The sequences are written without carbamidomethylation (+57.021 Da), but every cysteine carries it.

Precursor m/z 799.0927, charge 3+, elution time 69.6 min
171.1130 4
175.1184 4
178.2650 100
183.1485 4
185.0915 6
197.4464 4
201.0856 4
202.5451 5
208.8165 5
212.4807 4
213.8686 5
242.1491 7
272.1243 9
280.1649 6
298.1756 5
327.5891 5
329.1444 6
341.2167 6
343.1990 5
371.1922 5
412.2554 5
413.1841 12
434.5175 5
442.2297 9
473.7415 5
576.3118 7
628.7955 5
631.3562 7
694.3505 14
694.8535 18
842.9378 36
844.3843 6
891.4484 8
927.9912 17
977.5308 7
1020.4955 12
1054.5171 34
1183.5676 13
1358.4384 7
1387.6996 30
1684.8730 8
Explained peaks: y7 = 844.38 | y9 = 1054.52 | y12 = 1387.70 | y12 2+ = 694.35 | y15 = 1684.87 | y15 2+ = 842.94 | y17 2+ = 927.99 | y18 2+ = 977.53 | b2 = 171.11 | b3 = 242.15 | b4 = 371.19 | b5 = 442.23 | a4 = 343.20 | int. AEA = 272.12 | int. LPS-H2O = 280.16 | int. LPS = 298.18 | int. AVGL = 341.22 | int. PSIPVH = 631.36 | y12 2+ 13C = 694.85
Proposed peptide: GIAEAVGLPSIPVHPIGYYDAQK (confidence 90%)
Elemental formula: C111H171N27O32
Matched intensity: 50%
Bond coverage: 9 of 22
From protein: glutamate carboxypeptidase II (FOLH1, A0A8I5NYM5)
Residues whose order the peaks leave open: G1-I2, G7-L8, P9-I11, P12-H14, P15-I16, G17-K23

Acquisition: Sample details: organism: Papio (baboon). Proteins were proteolysed with trypsin. Peptides were fragmented with HCD and the spectra were recorded on Orbitrap Fusion Lumos.